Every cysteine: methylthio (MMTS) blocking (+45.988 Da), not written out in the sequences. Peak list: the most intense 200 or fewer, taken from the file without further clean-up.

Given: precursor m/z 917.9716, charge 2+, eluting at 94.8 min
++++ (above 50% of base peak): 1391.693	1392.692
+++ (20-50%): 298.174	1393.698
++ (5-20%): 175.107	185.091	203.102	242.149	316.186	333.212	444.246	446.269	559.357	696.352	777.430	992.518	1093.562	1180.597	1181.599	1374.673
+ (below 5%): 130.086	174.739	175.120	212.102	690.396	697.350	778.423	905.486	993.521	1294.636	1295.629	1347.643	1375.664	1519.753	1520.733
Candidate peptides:
  TTLQPNSTSQSMIGTLR - firm, 99%
Modified residues: none
Elemental formula: C75H131N23O28S
Calculated monoisotopic mass: 1833.9255 Da
Precursor error: +1.7 ppm
Matched intensity: 94%
Bond coverage: 13 of 16
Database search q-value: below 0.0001
From protein: Manganese transporter SMF2 (SMF2, P38778)
Location: 39-55
Organism: Saccharomyces cerevisiae
Assigned peaks: a2 = 175.107; y1 = 175.120; b2-18 = 185.091; b2 = 203.102; int(PN) = 212.102; int(LQ) = 242.149; b3-18 = 298.174; b3 = 316.186; b4 = 444.246; y4 = 446.269; y5 = 559.357; y6 = 690.396; y13(2+) = 696.352; y7 = 777.430; y8 = 905.486; y9 = 992.518; y9 13C = 993.521; y10 = 1093.562; y11 = 1180.597; y11 13C = 1181.599; y12 = 1294.636; y12 13C = 1295.629; y13-17 = 1374.673; y13 = 1391.693; y13 13C = 1392.692; y13 13C2 = 1393.698; y14 = 1519.753

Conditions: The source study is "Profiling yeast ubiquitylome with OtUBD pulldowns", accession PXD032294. Organism of origin: Saccharomyces cerevisiae. Experimental condition: material: whole cell lysate, affinity pulldown eluate; medium: YPD; time: mid-exponential phase. Digestion of the proteins employed trypsin. Analysis was carried out on Q Exactive.